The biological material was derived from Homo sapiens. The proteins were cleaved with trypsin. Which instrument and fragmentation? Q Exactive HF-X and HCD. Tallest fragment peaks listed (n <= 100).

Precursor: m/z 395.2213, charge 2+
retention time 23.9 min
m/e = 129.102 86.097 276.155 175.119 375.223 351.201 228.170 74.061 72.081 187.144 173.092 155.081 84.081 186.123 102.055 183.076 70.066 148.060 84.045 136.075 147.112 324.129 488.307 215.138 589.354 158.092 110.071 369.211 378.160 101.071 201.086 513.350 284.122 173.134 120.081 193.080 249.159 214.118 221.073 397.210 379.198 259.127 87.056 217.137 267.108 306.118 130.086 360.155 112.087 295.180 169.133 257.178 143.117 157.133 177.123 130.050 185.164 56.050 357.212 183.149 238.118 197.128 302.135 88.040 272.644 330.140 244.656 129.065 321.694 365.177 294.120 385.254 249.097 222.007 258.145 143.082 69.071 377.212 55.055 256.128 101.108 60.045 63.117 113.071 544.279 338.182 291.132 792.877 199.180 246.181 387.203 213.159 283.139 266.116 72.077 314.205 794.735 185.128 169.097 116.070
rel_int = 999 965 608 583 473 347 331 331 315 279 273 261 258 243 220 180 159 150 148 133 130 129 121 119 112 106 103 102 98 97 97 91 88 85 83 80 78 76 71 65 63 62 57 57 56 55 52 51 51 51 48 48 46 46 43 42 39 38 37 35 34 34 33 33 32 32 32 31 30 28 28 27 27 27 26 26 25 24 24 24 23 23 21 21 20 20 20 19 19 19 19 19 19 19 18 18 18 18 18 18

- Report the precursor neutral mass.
  788.428 Da, obtained as 2 × (m/z − 1.00728).

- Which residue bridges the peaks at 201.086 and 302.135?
  The spacing of 101.049 matches threonine (T), whose residue mass is 101.048.

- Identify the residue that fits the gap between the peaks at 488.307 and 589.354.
  A gap of 101.047 fits threonine (T), residue mass 101.048.

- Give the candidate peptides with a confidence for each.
  1. EATIVKE, probability 95%

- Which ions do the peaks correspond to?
  immonium V at 72.081 | immonium T at 74.061 | immonium E-H2O at 84.045 | immonium K-NH3 at 84.081 | immonium L/I at 86.097 | immonium K at 101.108 | a1 at 102.055 | y1-H2O at 130.050 | y1 at 148.060 | a2 at 173.092 | b2-H2O at 183.076 | b2 at 201.086 | y4²⁺ at 244.656 | y2-H2O at 258.145 | y2-NH3 at 259.127 | y2 at 276.155 | b3-H2O at 284.122 | y5²⁺ at 295.180 | b3 at 302.135 | int. TIV at 314.205 | b6²⁺ at 321.694 | y3-H2O at 357.212 | y3 at 375.223 | b4-H2O at 397.210 | y4 at 488.307 | y5 at 589.354